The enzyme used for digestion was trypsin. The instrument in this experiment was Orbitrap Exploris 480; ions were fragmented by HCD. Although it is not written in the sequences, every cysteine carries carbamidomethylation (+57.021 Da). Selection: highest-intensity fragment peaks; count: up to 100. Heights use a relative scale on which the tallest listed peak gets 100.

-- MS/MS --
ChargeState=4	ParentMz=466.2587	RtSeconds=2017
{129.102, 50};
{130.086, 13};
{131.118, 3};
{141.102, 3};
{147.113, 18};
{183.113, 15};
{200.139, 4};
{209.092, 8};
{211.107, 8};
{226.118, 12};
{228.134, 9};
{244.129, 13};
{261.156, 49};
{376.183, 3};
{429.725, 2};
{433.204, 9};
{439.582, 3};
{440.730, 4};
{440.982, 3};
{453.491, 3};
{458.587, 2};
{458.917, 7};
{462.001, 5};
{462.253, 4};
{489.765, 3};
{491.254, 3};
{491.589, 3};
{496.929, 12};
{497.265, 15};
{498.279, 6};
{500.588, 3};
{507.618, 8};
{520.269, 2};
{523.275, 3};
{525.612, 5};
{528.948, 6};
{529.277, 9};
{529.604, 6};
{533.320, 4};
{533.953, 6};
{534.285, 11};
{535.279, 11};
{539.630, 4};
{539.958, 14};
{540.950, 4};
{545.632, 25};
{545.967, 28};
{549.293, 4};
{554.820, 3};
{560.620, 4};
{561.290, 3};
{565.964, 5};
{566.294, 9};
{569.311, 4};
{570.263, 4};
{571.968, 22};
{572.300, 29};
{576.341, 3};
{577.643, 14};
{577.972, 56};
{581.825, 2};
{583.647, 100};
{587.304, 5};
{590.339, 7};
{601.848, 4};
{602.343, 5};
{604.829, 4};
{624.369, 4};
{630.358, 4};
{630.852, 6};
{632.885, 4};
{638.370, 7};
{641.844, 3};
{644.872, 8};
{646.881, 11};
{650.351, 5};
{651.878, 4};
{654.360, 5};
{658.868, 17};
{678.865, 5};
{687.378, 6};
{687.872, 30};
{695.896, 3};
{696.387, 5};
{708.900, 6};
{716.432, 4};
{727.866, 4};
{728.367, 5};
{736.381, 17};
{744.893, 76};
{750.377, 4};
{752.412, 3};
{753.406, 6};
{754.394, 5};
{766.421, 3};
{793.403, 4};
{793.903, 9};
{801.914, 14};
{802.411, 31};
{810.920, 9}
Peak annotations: 147.11 [y(1)] | 261.16 [y(2)] | 376.18 [y(3)] | 433.20 [y(4)] | 570.26 [y(5)] | 569.31 [y(10)++] | 604.83 [y(11)++] | 507.62 [y(14)+++] | 545.63 [y(15)+++] | 583.65 [y(16)+++] | 228.13 [b(2)] | 554.82 [b(10)++] | 646.88 [b(12)++] | 129.10 [y(1)-H2O] | 130.09 [y(1)-NH3] | 244.13 [y(2)-NH3] | 736.38 [y(7)-H2O] | 752.41 [y(14)-NH3++] | 211.11 [b(2)-NH3] | 638.37 [b(12)-NH3++] | 200.14 [a(2)] | 462.00 [precursor-NH3++++] | 462.25 [precursor-NH3++++ isotope] | 545.97 [y(15)+++ isotope]
Candidates:
1. LNNGRVANLRIAHGDNK, 0.99
PTMs: none
Bonds covered: 11 of 16
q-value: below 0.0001
Observed mass: 1861.006 Da